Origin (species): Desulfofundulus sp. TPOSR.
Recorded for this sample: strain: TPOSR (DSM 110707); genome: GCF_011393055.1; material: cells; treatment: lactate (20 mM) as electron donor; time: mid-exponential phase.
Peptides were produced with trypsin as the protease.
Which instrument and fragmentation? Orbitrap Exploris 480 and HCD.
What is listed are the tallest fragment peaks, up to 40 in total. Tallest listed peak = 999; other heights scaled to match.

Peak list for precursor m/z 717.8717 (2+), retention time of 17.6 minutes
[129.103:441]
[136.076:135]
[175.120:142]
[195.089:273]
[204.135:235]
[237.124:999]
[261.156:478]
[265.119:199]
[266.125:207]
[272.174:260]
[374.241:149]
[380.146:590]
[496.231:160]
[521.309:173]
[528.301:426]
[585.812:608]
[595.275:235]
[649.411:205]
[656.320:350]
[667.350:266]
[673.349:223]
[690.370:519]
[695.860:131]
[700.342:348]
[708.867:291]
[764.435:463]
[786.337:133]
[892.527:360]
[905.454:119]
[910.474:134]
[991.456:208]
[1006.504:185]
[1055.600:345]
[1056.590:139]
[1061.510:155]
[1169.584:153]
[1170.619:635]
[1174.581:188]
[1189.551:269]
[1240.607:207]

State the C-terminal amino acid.
Lysine [K].

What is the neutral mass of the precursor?
1433.729 Da, which is the difference m/z − 1.00728 multiplied by 2.

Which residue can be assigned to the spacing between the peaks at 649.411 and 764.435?
A gap of 115.024 fits aspartate (D), residue mass 115.027.

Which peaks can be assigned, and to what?
129.103	y(1)-18
136.076	imm Y
204.135	y(2)
237.124	a(2)
261.156	y(3)
265.119	b(2)
374.241	y(4)
380.146	b(3)
521.309	y(5)
528.301	y(9)(2+)
585.812	y(10)(2+)
649.411	y(6)
667.350	y(11)(2+)
708.867	p-18(2+)
764.435	y(7)
786.337	b(6)
892.527	y(8)
1055.600	y(9)
1061.510	b(8)
1170.619	y(10)
1174.581	b(9)

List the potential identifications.
TYN(deam)YKDKFIGGK [99%]

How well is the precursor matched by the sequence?
The theoretical value, m/z 717.8668, yields a relative error of +6.8 ppm.